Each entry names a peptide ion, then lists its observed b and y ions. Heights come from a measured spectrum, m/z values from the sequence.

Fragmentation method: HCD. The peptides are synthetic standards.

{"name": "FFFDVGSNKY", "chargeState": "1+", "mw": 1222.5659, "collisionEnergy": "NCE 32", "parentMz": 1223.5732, "data": [[295.14, 77, "b2"], [310.18, 45, "y2"], [424.22, 31, "y3"], [557.24, 76, "b4"], [568.27, 100, "y5"], [667.34, 69, "y6"], [782.37, 47, "y7"], [929.44, 45, "y8"]]}

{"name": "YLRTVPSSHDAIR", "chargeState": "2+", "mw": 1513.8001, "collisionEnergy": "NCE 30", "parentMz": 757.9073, "data": [[175.12, 52, "y1"], [277.15, 8, "b2"], [359.24, 100, "y3"], [433.26, 22, "b3"], [474.27, 8, "y4"], [534.30, 8, "b4"], [578.79, 32, "b10^2+"], [611.33, 11, "y5"], [614.31, 51, "b11^2+"], [619.83, 15, "y11^2+"], [633.37, 11, "b5"], [670.85, 22, "b12^2+"], [882.44, 65, "y8"], [904.49, 6, "b8"], [981.51, 15, "y9"], [1082.56, 25, "y10"], [1156.57, 72, "b10"], [1340.70, 17, "b12"]]}

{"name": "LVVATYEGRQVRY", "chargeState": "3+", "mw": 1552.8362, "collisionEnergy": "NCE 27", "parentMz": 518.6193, "data": [[213.16, 14, "b2"], [312.23, 2, "b3"], [389.72, 1, "y6^2+"], [535.77, 2, "y8^2+"], [586.30, 10, "y9^2+"], [621.81, 26, "y10^2+"], [671.35, 100, "y11^2+"], [720.88, 9, "y12^2+"]]}

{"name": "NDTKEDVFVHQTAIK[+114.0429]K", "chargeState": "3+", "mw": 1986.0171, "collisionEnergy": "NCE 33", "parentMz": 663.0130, "data": [[147.11, 41, "y1"], [230.08, 59, "b2"], [230.11, 4, "b4^2+"], [331.12, 21, "b3"], [389.25, 100, "y2"], [459.22, 4, "b4"], [470.27, 92, "y7^2+"], [475.22, 5, "b8^2+"], [502.33, 32, "y3"], [519.81, 20, "y8^2+"], [573.37, 28, "y4"], [588.26, 14, "b5"], [593.34, 18, "y9^2+"], [642.87, 27, "y10^2+"], [674.42, 98, "y5"], [700.39, 37, "y11^2+"], [703.29, 27, "b6"], [707.83, 16, "b12^2+"], [743.35, 15, "b13^2+"], [764.91, 78, "y12^2+"], [799.89, 20, "b14^2+"], [802.36, 23, "b7"], [802.48, 60, "y6"], [828.96, 37, "y13^2+"], [879.48, 24, "y14^2+"], [936.99, 9, "y15^2+"], [939.54, 68, "y7"], [949.43, 38, "b8"], [1038.61, 17, "y8"], [1048.49, 37, "b9"]]}

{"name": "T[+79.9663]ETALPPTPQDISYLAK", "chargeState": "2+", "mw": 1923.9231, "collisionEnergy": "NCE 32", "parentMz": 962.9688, "data": [[147.11, 5, "y1"], [218.15, 3, "y2"], [311.06, 2, "b2"], [412.11, 6, "b3"], [483.15, 9, "b4"], [568.30, 3, "y10^2+"], [596.23, 2, "b5"], [665.36, 97, "y12^2+"], [694.41, 4, "y6"], [1034.55, 16, "y9"], [1232.65, 11, "y11"], [1329.70, 100, "y12"]]}

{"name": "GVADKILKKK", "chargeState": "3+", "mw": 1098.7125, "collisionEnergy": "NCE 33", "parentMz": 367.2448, "data": [[147.11, 55, "y1"], [157.10, 51, "b2"], [228.13, 3, "b3"], [258.70, 2, "y4^2+"], [275.21, 73, "y2"], [315.24, 2, "y5^2+"], [343.16, 1, "b4"], [379.29, 59, "y6^2+"], [403.30, 42, "y3"], [436.80, 37, "y7^2+"], [472.32, 100, "y8^2+"], [516.39, 74, "y4"], [584.34, 3, "b6"], [629.47, 62, "y5"], [757.57, 14, "y6"], [872.59, 4, "y7"]]}

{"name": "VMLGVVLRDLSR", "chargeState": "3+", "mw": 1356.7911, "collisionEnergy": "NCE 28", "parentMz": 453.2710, "data": [[175.12, 1, "y1"], [231.12, 9, "b2"], [375.24, 3, "y3"], [429.76, 2, "y7^2+"], [479.30, 2, "y8^2+"], [507.81, 30, "y9^2+"], [564.35, 100, "y10^2+"], [629.87, 31, "y11^2+"]]}

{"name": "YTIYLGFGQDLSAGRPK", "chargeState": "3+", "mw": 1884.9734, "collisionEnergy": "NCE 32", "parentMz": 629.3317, "data": [[147.11, 7, "y1"], [244.17, 22, "y2"], [265.12, 57, "b2"], [308.18, 6, "y6^2+"], [378.20, 22, "b3"], [457.29, 20, "y4"], [486.27, 4, "y9^2+"], [514.78, 20, "y10^2+"], [528.33, 30, "y5"], [541.27, 7, "b4"], [588.31, 27, "y11^2+"], [615.36, 83, "y6"], [616.82, 100, "y12^2+"], [673.36, 98, "y13^2+"], [728.44, 37, "y7"], [754.90, 89, "y14^2+"], [811.44, 46, "y15^2+"], [843.47, 44, "y8"], [861.96, 13, "y16^2+"], [971.53, 16, "y9"], [1028.55, 46, "y10"], [1175.62, 8, "y11"], [1232.64, 37, "y12"], [1345.72, 13, "y13"]]}

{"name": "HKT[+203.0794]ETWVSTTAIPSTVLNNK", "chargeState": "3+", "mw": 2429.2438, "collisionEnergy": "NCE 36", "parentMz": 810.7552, "data": [[147.11, 3, "y1"], [261.16, 12, "y2"], [266.16, 25, "b2"], [375.20, 24, "y3"], [436.75, 7, "y8^2+"], [488.28, 25, "y4"], [587.35, 7, "y5"], [688.40, 7, "y6"], [775.43, 6, "y7"], [872.48, 100, "y8"], [985.57, 11, "y9"], [1056.60, 6, "y10"], [1157.65, 2, "y11"], [1258.70, 2, "y12"], [1345.73, 9, "y13"], [1444.80, 2, "y14"]]}

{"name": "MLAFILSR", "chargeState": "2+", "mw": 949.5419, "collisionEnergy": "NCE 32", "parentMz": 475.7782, "data": [[175.12, 12, "y1"], [245.13, 33, "b2"], [262.15, 5, "y2"], [316.17, 11, "b3"], [375.24, 12, "y3"], [488.32, 21, "y4"], [635.39, 32, "y5"], [689.41, 3, "b6"], [706.42, 100, "y6"], [819.51, 22, "y7"]]}

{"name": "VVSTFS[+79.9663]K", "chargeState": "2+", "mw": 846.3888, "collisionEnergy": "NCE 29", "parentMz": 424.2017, "data": [[147.11, 81, "y1"], [199.14, 83, "b2"], [314.11, 11, "y2"], [562.23, 10, "y4"], [649.26, 100, "y5"], [748.33, 36, "y6"]]}

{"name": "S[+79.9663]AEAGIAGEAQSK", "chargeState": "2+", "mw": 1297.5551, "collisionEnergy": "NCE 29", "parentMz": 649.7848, "data": [[147.11, 3, "y1"], [234.14, 11, "y2"], [239.04, 14, "b2"], [362.20, 7, "y3"], [368.09, 40, "b3"], [433.24, 12, "y4"], [439.12, 4, "b4"], [466.25, 1, "y10^2+"], [496.14, 6, "b5"], [530.77, 2, "y11^2+"], [562.28, 6, "y5"], [609.23, 2, "b6"], [619.30, 54, "y6"], [690.34, 100, "y7"], [803.43, 25, "y8"], [860.45, 73, "y9"], [931.48, 82, "y10"], [1060.53, 5, "y11"]]}

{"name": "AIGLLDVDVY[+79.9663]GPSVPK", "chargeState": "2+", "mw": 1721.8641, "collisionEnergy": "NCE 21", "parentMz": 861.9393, "data": [[147.11, 4, "y1"], [185.13, 4, "b2"], [242.15, 6, "b3"], [244.17, 86, "y2"], [343.23, 6, "y3"], [355.23, 45, "b4"], [468.32, 34, "b5"], [527.32, 6, "y5"], [583.34, 21, "b6"], [584.34, 38, "y6"], [682.41, 41, "b7"], [741.37, 10, "y13^2+"], [769.88, 36, "y14^2+"], [797.44, 8, "b8"], [827.37, 52, "y7"], [896.51, 22, "b9"], [926.44, 28, "y8"], [1041.47, 100, "y9"], [1139.54, 21, "b10"], [1140.53, 36, "y10"], [1255.56, 73, "y11"], [1368.64, 45, "y12"], [1479.71, 36, "b14"]]}